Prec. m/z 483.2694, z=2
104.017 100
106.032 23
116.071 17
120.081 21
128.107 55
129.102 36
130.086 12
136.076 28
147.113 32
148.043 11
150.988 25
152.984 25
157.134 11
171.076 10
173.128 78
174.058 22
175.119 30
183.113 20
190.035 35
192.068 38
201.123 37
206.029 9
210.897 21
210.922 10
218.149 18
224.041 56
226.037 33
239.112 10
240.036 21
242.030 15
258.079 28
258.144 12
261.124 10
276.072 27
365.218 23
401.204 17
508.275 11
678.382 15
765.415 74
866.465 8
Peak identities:
147.113 y1+
218.149 y2+
365.218 y3+
508.275 y4+
678.382 y6+
765.415 y7+
866.465 y8+
201.123 b2+
129.102 y1-H2O+
130.086 y1-NH3+
183.113 b2-H2O+
173.128 a2+
258.144 int(SGL)
401.204 int(SGLE[Methyl])
120.081 immonium F
Proposed peptide: VTSGLE[Methyl]FAK
Est. probability: 90%
Modifications: methylation on E6
Formula: C44H72N10O14
Share of listed intensity explained: 38%
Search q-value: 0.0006
Protein: Peptidyl-prolyl cis-trans isomerase B (ppiB, P35137)
Location: 120-128
Observed mass: 964.524 Da
Residues whose order the peaks leave open: G4-L5

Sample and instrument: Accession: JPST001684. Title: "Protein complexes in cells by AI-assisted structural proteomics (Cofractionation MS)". The analysed material came from Bacillus subtilis subsp. subtilis str. 168. Sample details: strain: 168. The peptides come from proteins digested with trypsin. Source instrument: Q Exactive.